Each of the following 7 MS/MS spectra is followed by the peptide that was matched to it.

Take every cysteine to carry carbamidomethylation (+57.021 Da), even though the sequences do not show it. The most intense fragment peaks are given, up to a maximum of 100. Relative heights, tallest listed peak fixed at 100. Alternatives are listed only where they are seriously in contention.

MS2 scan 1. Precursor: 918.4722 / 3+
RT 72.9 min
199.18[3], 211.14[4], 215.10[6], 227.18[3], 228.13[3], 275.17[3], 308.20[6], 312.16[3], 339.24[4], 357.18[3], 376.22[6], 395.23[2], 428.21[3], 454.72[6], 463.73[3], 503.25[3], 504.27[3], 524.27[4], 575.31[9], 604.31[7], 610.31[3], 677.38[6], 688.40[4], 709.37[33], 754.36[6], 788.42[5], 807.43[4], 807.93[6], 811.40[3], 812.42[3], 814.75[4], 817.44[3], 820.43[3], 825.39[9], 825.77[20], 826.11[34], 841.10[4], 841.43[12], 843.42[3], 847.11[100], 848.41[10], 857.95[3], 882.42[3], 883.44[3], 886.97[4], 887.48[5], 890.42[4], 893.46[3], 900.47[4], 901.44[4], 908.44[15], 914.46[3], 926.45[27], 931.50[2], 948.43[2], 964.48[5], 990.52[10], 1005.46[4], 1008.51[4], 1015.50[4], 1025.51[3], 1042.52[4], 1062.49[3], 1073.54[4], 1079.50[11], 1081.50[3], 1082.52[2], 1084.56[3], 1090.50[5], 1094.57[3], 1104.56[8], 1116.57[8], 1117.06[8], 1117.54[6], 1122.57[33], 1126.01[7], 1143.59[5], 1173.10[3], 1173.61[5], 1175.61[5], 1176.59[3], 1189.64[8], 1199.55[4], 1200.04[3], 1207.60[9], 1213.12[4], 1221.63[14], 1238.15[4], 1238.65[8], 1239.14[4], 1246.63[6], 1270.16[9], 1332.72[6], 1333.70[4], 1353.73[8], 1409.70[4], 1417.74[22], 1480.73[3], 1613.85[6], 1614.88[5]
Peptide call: DVPPLSETEATPVPIKDM(+15.99)EIAQTQK
How sure: 0.99
Precursor mass error: +3.9 ppm; Bond coverage: 18 of 24; Order not shown by the fragments: D1-V2, S6-E7, T8-E9, P12-V13, P14-I15, Q24-K25
Ion assignments: y2 275.17 | y3 376.22 | y4 504.27 | y5 575.31 | y6 688.40 | y7 817.44 | y8 964.48 | y9 1079.50 | y10 1207.60 | y10(2+) 604.31 | y12 1417.74 | y12(2+) 709.37 | y14 1613.85 | y14(2+) 807.43 | y15(2+) 857.95 | y16(2+) 893.46 | y18(2+) 1008.51 | y20(2+) 1116.57 | y21(2+) 1173.10 | y22(2+) 1221.63 | y22(3+) 814.75 | y23(2+) 1270.16 | y23(3+) 847.11 | b2 215.10 | b3 312.16 | y9-CH4SO 1015.50 | y9-NH3 1062.49 | y12-CH4SO 1353.73 | y12-CH4SO(2+) 677.38 | y20-CH4SO(2+) 1084.56 | y22-NH3(2+) 1213.12 | y23-CH4SO(2+) 1238.15 | b17-NH3(2+) 886.97 | b21-NH3(2+) 1117.06 | int(PPL) 308.20 | int(PIK) 339.24 | int(PPLS) 395.23 | int(PPLSE) 524.27 | y14(2+) isotope 807.93 | y21(2+) isotope 1173.61 | y23-CH4SO(2+) isotope 1238.65

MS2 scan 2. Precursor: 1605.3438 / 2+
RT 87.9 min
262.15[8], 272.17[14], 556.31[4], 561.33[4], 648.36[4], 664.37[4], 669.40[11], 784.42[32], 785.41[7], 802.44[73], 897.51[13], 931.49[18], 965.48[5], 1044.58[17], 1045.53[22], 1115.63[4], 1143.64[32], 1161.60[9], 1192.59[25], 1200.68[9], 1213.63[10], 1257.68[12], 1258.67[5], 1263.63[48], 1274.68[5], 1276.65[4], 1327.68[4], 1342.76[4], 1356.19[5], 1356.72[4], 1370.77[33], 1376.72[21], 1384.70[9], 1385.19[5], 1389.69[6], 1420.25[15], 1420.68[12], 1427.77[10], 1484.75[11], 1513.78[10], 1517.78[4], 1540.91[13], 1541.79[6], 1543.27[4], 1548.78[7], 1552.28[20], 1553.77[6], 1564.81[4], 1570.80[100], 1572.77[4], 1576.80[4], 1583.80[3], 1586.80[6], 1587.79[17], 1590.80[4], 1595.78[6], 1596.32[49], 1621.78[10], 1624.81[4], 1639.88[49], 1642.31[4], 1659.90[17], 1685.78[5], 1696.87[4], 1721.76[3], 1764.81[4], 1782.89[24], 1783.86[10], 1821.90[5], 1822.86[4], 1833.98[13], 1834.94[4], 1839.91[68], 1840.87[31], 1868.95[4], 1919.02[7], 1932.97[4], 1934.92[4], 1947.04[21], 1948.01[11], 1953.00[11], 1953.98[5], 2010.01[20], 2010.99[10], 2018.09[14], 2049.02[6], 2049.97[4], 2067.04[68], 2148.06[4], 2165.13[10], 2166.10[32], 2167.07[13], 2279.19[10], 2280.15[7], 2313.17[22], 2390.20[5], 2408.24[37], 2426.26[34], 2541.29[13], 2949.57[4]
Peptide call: IKEAGGIDLFVGGIGPDGHIAFNEPGSSLVSR
How sure: 0.99
Precursor mass error: +6.7 ppm; Bond coverage: 26 of 31; Order not shown by the fragments: P16-D17, P25-G26, S28-V30, S31-R32
Ion assignments: y2 262.15 | y5 561.33 | y6 648.36 | y8 802.44 | y9 931.49 | y10 1045.53 | y11 1192.59 | y12 1263.63 | y13 1376.72 | y14 1513.78 | y15 1570.80 | y17 1782.89 | y18 1839.91 | y19 1953.00 | y20 2010.01 | y21 2067.04 | y22 2166.10 | y23 2313.17 | y24 2426.26 | y24(2+) 1213.63 | y25 2541.29 | y26(2+) 1327.68 | y27(2+) 1356.19 | y28(2+) 1384.70 | y29(2+) 1420.25 | y30(2+) 1484.75 | y31(2+) 1548.78 | b6 556.31 | b7 669.40 | b8 784.42 | b9 897.51 | b10 1044.58 | b11 1143.64 | b12 1200.68 | b13 1257.68 | b14 1370.77 | b15 1427.77 | b17 1639.88 | b18 1696.87 | b19 1833.98 | b20 1947.04 | b21 2018.09 | b22 2165.13 | b23 2279.19 | b24 2408.24 | y8-NH3 785.41 | y15-NH3 1553.77 | y18-H2O 1821.90 | y18-NH3 1822.86 | y21-H2O 2049.02 | y22-H2O 2148.06 | b24-H2O 2390.20 | parent-H2O(2+) 1596.32

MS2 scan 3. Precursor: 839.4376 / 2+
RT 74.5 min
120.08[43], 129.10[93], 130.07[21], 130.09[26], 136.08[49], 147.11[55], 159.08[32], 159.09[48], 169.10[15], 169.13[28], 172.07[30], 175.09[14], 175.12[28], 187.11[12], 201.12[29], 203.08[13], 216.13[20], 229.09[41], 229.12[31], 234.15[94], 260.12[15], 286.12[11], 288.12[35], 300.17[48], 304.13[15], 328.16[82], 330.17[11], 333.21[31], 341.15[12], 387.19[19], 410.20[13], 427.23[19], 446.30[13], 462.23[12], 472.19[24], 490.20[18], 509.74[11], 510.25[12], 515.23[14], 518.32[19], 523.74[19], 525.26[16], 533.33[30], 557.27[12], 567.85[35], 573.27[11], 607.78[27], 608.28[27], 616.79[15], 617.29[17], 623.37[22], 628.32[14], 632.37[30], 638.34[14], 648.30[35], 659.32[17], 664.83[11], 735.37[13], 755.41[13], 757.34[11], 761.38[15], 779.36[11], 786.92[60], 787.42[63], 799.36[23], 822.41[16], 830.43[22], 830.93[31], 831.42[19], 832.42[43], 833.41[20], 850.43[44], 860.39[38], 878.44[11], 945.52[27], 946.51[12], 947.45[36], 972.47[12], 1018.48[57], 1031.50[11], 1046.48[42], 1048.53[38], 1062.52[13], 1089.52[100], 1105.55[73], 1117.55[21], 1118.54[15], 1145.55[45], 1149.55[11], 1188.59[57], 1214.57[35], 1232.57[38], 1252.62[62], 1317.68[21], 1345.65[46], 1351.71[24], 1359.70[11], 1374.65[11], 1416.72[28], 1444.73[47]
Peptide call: LREMESNWVSLVSK
How sure: 0.99
Precursor mass error: +3.0 ppm; Bond coverage: 8 of 13; Order not shown by the fragments: L1-E5, S6-N7
Ion assignments: y1 147.11 | y2 234.15 | y3 333.21 | y4 446.30 | y5 533.33 | b5 659.32 | b7 860.39 | b8 1046.48 | b8(2+) 523.74 | b9 1145.55 | b9(2+) 573.27 | b10 1232.57 | b10(2+) 616.79 | b11 1345.65 | b12 1444.73 | y1-H2O 129.10 | y1-NH3 130.09 | y2-H2O 216.13 | b8-NH3(2+) 515.23 | b10-H2O 1214.57 | b10-H2O(2+) 607.78 | b10-NH3(2+) 608.28 | b11-NH3(2+) 664.83 | a8 1018.48 | a12 1416.72 | parent-H2O(2+) 830.43 | parent-NH3(2+) 830.93 | imm W 159.09 | b10(2+) isotope 617.29

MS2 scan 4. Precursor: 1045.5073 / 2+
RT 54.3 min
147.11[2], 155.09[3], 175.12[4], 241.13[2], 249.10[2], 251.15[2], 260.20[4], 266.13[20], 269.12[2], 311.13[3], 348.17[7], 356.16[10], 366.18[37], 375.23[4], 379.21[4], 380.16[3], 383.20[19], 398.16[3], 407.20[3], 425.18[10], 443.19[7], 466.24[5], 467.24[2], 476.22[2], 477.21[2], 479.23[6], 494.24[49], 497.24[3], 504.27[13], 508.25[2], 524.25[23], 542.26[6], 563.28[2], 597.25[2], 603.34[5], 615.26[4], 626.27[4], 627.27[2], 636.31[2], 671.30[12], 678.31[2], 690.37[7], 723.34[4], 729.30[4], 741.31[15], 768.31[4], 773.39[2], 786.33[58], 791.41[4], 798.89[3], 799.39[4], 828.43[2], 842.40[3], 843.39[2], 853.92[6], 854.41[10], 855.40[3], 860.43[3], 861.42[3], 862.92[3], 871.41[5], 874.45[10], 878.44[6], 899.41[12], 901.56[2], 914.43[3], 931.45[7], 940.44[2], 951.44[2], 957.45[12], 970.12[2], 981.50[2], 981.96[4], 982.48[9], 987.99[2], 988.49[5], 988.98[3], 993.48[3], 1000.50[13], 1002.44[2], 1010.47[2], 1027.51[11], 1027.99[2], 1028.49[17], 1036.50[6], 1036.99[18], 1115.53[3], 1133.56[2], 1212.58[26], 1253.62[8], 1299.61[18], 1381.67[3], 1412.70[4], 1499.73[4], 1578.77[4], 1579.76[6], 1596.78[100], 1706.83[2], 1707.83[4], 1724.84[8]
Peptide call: DLHQPSLSPASPHSQGFER
How sure: 0.98
Precursor mass error: +1.1 ppm; Bond coverage: 14 of 18; Order not shown by the fragments: A10-S11, P12-H13, G16-E18
Ion assignments: y1 175.12 | y4 508.25 | y5 636.31 | y6 723.34 | y8 957.45 | y10 1115.53 | y11 1212.58 | y12 1299.61 | y13 1412.70 | y14 1499.73 | y15 1596.78 | y15(2+) 798.89 | y16 1724.84 | y16(2+) 862.92 | y17(2+) 931.45 | y18(2+) 987.99 | b3 366.18 | b4 494.24 | b6 678.31 | b7 791.41 | b8 878.44 | b11 1133.56 | y7-H2O 842.40 | y8-NH3 940.44 | y15-H2O 1578.77 | y15-NH3 1579.76 | y16-H2O 1706.83 | y16-NH3 1707.83 | y16-H2O(2+) 853.92 | y16-NH3(2+) 854.41 | b3-H2O 348.17 | b4-H2O 476.22 | b4-NH3 477.21 | b7-H2O 773.39 | b8-H2O 860.43 | b8-NH3 861.42 | a4 466.24 | parent-H2O(2+) 1036.50 | parent-NH3(2+) 1036.99 | int(LH) 251.15 | int(HQ) 266.13 | int(LHQ) 379.21 | y15(2+) isotope 799.39 | y18(2+) isotope 988.49

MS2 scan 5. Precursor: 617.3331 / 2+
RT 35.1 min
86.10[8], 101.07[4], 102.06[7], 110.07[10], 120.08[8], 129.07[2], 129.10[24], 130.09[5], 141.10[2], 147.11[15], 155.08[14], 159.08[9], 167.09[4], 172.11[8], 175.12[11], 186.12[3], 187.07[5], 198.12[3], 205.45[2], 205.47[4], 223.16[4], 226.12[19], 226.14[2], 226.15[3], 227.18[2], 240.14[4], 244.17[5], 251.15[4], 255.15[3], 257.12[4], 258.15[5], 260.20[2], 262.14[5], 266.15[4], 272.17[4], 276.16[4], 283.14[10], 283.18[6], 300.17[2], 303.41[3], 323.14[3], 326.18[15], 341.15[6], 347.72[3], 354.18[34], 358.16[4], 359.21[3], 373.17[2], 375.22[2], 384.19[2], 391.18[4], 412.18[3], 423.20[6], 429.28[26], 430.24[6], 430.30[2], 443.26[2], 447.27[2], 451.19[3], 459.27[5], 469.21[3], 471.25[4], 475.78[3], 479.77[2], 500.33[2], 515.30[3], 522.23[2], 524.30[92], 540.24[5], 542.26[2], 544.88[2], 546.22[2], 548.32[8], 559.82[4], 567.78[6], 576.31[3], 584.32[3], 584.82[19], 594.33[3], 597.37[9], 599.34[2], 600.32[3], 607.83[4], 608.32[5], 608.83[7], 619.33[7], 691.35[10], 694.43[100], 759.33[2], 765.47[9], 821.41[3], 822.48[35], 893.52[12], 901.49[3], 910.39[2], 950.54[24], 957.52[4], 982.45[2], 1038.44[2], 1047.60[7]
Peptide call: DAPGAGAPPAPGKK
How sure: 0.99
Precursor mass error: +0.3 ppm; Bond coverage: 11 of 13; Order not shown by the fragments: P11-K13
Ion assignments: y1 147.11 | y4 429.28 | y5 500.33 | y6 597.37 | y7 694.43 | y7(2+) 347.72 | y8 765.47 | y9 822.48 | y10 893.52 | y10(2+) 447.27 | y11 950.54 | y11(2+) 475.78 | y12 1047.60 | y12(2+) 524.30 | y13(2+) 559.82 | b2 187.07 | b4 341.15 | b5 412.18 | b6 469.21 | b7 540.24 | y1-H2O 129.10 | y1-NH3 130.09 | b4-H2O 323.14 | b6-H2O 451.19 | b7-H2O 522.23 | a2 159.08 | a5 384.19 | parent-H2O(2+) 608.32 | parent-NH3(2+) 608.83 | int(GA-CO) 101.07 | int(GA) 129.07 | int(PG) 155.08 | int(GK) 186.12 | int(APG) 226.12 | int(GAGA) 257.12 | int(APP) 266.15 | int(PGAG) 283.14 | int(PGK) 283.18 | int(PGAGA) 354.18 | int(PPAPGK) 548.32

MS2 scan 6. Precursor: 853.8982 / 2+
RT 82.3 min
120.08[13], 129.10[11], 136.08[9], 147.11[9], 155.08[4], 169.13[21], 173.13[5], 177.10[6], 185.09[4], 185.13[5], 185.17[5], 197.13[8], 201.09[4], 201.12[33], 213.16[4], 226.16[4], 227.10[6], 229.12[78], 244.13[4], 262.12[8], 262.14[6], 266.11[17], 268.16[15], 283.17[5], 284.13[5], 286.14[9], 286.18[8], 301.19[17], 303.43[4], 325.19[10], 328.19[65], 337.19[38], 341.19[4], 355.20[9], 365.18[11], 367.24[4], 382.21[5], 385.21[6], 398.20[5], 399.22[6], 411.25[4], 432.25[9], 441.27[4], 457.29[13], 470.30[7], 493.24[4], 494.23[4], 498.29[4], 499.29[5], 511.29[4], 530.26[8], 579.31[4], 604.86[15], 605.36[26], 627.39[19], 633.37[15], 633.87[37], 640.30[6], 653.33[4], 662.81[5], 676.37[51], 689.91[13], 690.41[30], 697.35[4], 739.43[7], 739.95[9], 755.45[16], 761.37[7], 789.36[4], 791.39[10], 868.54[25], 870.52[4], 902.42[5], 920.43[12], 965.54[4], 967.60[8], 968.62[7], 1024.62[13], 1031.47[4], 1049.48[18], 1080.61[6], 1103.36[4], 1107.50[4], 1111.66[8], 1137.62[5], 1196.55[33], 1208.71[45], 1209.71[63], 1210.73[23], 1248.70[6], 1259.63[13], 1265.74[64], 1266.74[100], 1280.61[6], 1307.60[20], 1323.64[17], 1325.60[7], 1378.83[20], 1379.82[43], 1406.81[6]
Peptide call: EGPVQFEEDPFGLDK
How sure: 0.99
Precursor mass error: -1.0 ppm; Bond coverage: 12 of 14; Order not shown by the fragments: G2-P3, G12-L13
Ion assignments: y1 147.11 | y2 262.14 | y4 432.25 | y5 579.31 | y6 676.37 | y7 791.39 | y8 920.43 | y9 1049.48 | y10 1196.55 | y11(2+) 662.81 | y14(2+) 789.36 | b3 284.13 | y1-H2O 129.10 | y2-H2O 244.13 | y8-H2O 902.42 | y9-H2O 1031.47 | y11-NH3 1307.60 | b3-H2O 266.11 | b4-H2O 365.18 | b5-H2O 493.24 | b5-NH3 494.23 | b6-H2O 640.30 | imm F 120.08

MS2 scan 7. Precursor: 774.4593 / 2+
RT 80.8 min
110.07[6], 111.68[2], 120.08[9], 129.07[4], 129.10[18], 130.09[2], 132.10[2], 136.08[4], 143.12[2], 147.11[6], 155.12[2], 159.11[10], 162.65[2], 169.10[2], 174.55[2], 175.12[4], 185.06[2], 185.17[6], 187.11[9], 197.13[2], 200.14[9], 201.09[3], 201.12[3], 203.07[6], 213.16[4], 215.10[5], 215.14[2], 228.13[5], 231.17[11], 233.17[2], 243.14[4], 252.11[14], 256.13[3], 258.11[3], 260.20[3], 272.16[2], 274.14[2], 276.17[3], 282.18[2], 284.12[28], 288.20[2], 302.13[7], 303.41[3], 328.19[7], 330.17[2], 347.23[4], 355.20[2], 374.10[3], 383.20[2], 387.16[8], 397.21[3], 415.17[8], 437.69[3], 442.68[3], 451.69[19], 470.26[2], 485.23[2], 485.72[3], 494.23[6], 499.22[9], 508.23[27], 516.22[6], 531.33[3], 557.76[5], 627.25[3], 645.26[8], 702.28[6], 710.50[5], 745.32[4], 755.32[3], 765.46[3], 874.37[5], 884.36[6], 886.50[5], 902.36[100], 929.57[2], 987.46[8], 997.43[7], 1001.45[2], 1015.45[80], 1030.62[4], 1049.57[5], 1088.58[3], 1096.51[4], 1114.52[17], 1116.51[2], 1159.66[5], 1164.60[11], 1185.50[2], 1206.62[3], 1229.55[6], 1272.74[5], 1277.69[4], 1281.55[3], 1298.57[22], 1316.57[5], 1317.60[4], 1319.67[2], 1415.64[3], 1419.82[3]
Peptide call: KFLETVELQISLK
How sure: 0.90
Precursor mass error: +4.5 ppm; Bond coverage: 8 of 12; Order not shown by the fragments: V6-I10
Ion assignments: y1 147.11 | y2 260.20 | y3 347.23 | y8 929.57 | y9 1030.62 | y10 1159.66 | y11 1272.74 | y12 1419.82 | b2 276.17 | y1-H2O 129.10 | y1-NH3 130.09 | parent-H2O(2+) 765.46 | imm F 120.08

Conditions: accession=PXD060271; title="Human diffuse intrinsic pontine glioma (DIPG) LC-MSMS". Sample: Homo sapiens. Sample conditions: material: cells; extract: anti-Flag immunoprecipitation. Peptides were produced with trypsin as the protease. Spectra were recorded on Q Exactive HF using HCD fragmentation.